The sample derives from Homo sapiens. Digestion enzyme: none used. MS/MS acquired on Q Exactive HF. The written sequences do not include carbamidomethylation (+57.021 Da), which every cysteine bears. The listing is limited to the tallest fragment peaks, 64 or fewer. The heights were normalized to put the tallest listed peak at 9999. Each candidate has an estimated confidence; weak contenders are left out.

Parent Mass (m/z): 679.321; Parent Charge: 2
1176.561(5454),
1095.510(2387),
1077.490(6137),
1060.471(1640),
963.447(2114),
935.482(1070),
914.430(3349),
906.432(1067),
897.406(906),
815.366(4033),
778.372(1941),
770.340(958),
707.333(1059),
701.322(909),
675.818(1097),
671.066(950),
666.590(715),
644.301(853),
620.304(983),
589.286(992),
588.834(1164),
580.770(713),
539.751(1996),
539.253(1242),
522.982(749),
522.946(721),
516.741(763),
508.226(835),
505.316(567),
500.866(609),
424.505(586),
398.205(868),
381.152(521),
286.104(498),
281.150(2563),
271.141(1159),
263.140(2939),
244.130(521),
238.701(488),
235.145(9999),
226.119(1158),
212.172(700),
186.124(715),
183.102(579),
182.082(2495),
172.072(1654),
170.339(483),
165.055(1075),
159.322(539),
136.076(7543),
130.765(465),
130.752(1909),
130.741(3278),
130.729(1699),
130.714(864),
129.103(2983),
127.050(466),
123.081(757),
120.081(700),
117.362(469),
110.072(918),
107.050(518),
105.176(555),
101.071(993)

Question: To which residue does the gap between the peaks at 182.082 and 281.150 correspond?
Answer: The gap is 99.068, which matches valine (V), residue mass 99.068.

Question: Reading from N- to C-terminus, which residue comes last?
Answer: Tyrosine, written Y.

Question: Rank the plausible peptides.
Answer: YVDKNSAQGNVY [99%]

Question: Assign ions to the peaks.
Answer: a2 (235.145) | imm. Y (136.076) | b10 (1077.490) | b11 (1176.561) | b2 (263.140) | y2 (281.150) | y1 (182.082) | y10 (1095.510) | b9 (963.447) | y10-NH3^2 (539.751) | b7 (778.372) | internal GN (172.072) | b10-NH3 (1060.471) | b10^2 (539.253) | internal GNV (271.141) | b8 (906.432) | b6 (707.333) | imm. Q (101.071) | y11-NH3^2 (589.286) | b5 (620.304) | internal DK (244.130)

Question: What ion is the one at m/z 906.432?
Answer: Ion: b8. m/z: 906.432. Corresponds to the first 8 residues (YVDKNSAQ), charge 1+.